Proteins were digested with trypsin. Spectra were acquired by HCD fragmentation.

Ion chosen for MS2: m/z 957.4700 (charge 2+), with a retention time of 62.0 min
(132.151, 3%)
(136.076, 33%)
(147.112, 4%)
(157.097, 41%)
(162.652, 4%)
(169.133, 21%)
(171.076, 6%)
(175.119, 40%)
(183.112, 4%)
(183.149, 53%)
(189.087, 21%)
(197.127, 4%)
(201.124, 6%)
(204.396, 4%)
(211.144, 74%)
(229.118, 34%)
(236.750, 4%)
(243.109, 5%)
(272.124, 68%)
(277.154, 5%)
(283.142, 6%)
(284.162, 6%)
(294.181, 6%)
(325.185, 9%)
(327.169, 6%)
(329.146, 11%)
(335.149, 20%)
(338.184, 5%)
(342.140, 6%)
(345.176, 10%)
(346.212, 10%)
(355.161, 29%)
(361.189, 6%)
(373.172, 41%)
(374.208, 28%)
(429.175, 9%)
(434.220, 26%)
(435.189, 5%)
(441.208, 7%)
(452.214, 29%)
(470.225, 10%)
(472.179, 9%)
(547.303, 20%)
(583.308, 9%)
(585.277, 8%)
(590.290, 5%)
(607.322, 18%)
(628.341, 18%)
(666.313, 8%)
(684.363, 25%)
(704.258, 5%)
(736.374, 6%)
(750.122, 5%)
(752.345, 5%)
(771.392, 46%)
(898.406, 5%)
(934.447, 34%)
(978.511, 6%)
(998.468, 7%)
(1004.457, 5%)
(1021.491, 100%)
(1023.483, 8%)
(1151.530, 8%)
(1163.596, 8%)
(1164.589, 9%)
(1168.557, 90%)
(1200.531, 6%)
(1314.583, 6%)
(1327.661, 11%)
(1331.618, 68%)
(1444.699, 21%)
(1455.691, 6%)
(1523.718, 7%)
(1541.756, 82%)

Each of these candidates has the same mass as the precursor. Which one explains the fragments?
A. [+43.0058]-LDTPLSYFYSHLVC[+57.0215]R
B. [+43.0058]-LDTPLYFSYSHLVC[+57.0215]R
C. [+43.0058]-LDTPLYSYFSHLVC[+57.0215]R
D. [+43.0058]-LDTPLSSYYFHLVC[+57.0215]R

Final answer: B, [+43.0058]-LDTPLYFSYSHLVC[+57.0215]R.

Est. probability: 90%
Annotated peaks:
immonium Y: 136.08
b1: 157.10
y1: 175.12
int(PL-CO): 183.15
int(PL): 211.14
b2: 272.12
int(LY): 277.15
y2: 335.15
int(SHL): 338.18
a3: 345.18
b3-H2O: 355.16
b3: 373.17
int(PLY): 374.21
y3: 434.22
b4-H2O: 452.21
b4: 470.23
y4: 547.30
b5: 583.31
y10++: 666.31
y5: 684.36
y6: 771.39
y7: 934.45
y8-NH3: 1004.46
y8: 1021.49
y9-NH3: 1151.53
y9: 1168.56
y10-NH3: 1314.58
y10: 1331.62
y11: 1444.70
y12: 1541.76